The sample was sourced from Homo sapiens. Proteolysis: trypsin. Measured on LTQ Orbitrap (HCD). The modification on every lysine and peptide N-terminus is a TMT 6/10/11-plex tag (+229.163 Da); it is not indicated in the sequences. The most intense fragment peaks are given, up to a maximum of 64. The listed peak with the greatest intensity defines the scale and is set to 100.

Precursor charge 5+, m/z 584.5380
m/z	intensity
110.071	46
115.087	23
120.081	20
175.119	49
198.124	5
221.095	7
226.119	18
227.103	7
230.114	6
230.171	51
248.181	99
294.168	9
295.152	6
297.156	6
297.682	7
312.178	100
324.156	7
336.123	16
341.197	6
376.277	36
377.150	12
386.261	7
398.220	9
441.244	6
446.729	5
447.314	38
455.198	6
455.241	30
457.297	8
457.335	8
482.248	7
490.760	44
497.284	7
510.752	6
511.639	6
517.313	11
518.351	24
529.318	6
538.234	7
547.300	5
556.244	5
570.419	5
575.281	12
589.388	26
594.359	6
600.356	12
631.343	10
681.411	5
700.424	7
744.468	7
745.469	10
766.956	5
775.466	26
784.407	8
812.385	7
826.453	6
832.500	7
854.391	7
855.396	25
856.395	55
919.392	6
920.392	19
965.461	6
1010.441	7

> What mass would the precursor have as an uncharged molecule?
That works out to 2917.654 Da: (m/z − 1.00728) × 5.

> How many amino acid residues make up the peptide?
21 residues long.

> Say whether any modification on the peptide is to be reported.
Nope.

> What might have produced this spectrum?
{"INHSNNAIVKPPEMTPQAAAK": "very high, 99%"}

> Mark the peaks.
110.071 = immonium H | 230.171 = intact tag | 297.156 = internal PQA | 297.682 = b(3)^2 | 324.156 = internal PPE | 341.197 = b(4)^2 | 376.277 = y(1) | 398.220 = b(5)^2 | 446.729 = b(6)-NH3^2 | 447.314 = y(2) | 455.198 = internal PPEM | 455.241 = b(6)^2 | 457.297 = b(2) | 482.248 = b(7)-NH3^2 | 490.760 = b(7)^2 | 517.313 = b(10)^3 | 518.351 = y(3) | 547.300 = b(8)^2 | 556.244 = internal PPEMT | 570.419 = internal IVK | 589.388 = y(4) | 594.359 = b(3) | 681.411 = internal KPPE | 700.424 = y(5)-NH3 | 766.956 = b(10)-NH3^2 | 775.466 = b(10)^2

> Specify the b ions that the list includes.
b2, b3, b4, b5, b6, b7, b8 and b10.